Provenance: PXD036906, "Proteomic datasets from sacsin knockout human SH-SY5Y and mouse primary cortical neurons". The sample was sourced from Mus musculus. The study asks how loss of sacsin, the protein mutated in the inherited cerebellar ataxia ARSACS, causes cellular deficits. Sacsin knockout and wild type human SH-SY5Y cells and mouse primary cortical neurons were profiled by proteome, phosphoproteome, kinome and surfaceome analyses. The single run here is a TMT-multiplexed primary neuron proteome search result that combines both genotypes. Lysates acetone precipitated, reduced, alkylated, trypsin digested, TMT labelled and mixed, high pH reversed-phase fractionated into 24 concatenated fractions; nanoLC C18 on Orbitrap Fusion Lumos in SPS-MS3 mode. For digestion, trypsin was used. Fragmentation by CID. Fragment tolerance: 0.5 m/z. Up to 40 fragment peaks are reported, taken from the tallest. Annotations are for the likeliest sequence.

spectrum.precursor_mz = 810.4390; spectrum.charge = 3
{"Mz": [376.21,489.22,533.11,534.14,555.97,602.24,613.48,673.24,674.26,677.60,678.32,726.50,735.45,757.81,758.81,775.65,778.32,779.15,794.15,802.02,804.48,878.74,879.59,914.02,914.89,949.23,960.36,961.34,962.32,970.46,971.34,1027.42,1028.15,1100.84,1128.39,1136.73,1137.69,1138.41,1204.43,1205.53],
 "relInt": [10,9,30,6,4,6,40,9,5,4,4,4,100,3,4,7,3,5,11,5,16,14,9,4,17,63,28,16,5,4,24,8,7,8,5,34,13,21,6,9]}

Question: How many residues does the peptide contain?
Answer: 16 residues in total.

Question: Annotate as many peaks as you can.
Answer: y1 (376.21) | y2 (489.22) | b3 (533.11) | b3 13C (534.14) | y3 (602.24) | b7++ (613.48) | y4 (673.24) | y4 13C (674.26) | b8++ (677.60) | b9++ (735.45) | b10++ (779.15) | parent-H2O+++ (804.48) | b12++ (878.74) | b13++ (914.89) | y13++ (949.23) | y7 (960.36) | y7 13C (961.34) | b14++ (971.34) | b15++ (1027.42) | y9 (1204.43)

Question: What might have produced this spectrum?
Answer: [+229.1629]-STDYGK[+229.1629]DEDSAEALLK[+229.1629]
Estimated confidence: secure

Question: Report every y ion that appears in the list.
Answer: y1, y2, y3, y4, y7, y9 and y13.